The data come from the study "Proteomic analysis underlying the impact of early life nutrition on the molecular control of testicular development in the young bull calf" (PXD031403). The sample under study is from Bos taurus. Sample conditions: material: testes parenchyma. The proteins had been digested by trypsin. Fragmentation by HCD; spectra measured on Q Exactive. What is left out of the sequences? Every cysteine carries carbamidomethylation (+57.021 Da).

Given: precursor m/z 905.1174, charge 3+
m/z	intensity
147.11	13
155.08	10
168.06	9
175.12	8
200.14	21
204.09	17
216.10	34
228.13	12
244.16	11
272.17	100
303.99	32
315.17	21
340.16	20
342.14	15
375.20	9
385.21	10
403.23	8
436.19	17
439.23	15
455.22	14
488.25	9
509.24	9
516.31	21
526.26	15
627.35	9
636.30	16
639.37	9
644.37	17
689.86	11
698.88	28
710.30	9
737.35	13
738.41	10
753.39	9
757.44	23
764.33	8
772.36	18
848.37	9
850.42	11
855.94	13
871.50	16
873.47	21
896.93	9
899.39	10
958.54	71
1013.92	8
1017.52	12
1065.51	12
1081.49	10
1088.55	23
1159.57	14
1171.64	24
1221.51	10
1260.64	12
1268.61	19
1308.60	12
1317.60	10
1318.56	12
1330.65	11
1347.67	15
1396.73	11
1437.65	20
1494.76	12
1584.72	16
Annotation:
y1: 147.11
y3: 403.23
y4: 516.31
y5: 644.37
y7: 871.50
y8: 958.54
y10: 1171.64
y13++: 698.88
y5-NH3: 627.35
y13-H2O++: 689.86
y14-NH3: 1494.76
b4-H2O: 342.14
b5-H2O: 455.22
b6-H2O: 526.26
b8-H2O: 738.41
internal-PGAN: 340.16
internal-PGANV: 439.23
Candidates:
* SNGTIALVDDSEDPGANVSNIQLQQK (0.90)
Mods: none | Chemical formula: C112H185N33O45 | Monoisotopic mass: 2712.3202 Da | Precursor mass error: +3.7 ppm | Bond coverage: 8 of 25 | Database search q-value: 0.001 | Taxon: Bos taurus | Neutral mass: 2712.330 Da
Likely interfering peptide: SQVFSTAADGQTQVEIK (2+), giving b2 216.10, b3 315.17, y9 1017.52, y10 1088.55, y12 1260.64, y13 1347.67